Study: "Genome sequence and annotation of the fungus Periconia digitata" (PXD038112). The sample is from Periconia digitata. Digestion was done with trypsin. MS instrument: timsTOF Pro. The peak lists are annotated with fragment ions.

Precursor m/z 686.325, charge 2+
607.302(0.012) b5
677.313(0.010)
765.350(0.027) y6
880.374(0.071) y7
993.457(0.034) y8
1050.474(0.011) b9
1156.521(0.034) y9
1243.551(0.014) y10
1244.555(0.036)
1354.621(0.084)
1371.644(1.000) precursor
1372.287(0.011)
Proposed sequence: KSYIDNEAEFR
Est. probability: 99%
Elemental formula: C60H90N16O21
Theoretical neutral mass: 1370.6466 Da
Matched intensity: 90%
Bond coverage: 6 of 10
Source protein: Transaldolase (PDIGIT_LOCUS14027, A0A9W4UTG1)